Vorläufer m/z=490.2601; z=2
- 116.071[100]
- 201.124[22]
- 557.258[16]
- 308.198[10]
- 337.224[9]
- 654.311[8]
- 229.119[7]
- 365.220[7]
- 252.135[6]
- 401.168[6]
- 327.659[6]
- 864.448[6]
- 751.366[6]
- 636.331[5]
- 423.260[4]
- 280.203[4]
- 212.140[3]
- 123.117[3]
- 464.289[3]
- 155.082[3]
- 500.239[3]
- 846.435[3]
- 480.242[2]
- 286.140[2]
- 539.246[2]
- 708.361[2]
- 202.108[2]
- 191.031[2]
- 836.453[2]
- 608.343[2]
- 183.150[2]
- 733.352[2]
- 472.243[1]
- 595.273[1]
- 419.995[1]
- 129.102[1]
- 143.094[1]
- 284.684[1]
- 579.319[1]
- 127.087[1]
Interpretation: DLGDVGPPIP
P(correct): 99%
Precursor error: +3.5 ppm
Cleavages seen: 8 of 9
Protein: Olfactomedin-4 (OLFM4, Q6UX06)
Protein positions: 21-30
Protein's organism: Homo sapiens
Labelled peaks:
- 116.071[100] (y1)
- 201.124[22] (a2)
- 557.258[16] (b6)
- 308.198[10] (y3-H2O)
- 337.224[9] (unknown)
- 654.311[8] (b7)
- 229.119[7] (b2)
- 365.220[7] (int(GPPI))
- 252.135[6] (int(GPP))
- 401.168[6] (b4)
- 327.659[6] (unknown)
- 864.448[6] (b9)
- 751.366[6] (b8)
- 636.331[5] (unknown)
- 423.260[4] (y4)
- 280.203[4] (unknown)
- 212.140[3] (unknown)
- 123.117[3] (unknown)
- 464.289[3] (unknown)
- 155.082[3] (int(GP))
- 500.239[3] (b5)
- 846.435[3] (b9-H2O)
- 480.242[2] (unknown)
- 286.140[2] (b3)
- 539.246[2] (b6-H2O)
- 708.361[2] (unknown)
- 202.108[2] (unknown)
- 191.031[2] (unknown)
- 836.453[2] (a9)
- 608.343[2] (unknown)
- 183.150[2] (unknown)
- 733.352[2] (b8-H2O)
- 472.243[1] (a5)
- 595.273[1] (unknown)
- 419.995[1] (unknown)
- 129.102[1] (unknown)
- 143.094[1] (unknown)
- 284.684[1] (unknown)
- 579.319[1] (unknown)
- 127.087[1] (int(GP-CO))

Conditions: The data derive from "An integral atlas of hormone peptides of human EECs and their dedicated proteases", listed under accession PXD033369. Species sampled: Homo sapiens. Sample conditions: genotype: wild type. No protease digestion was performed before the peptides were measured. Recorded on Orbitrap Exploris 480.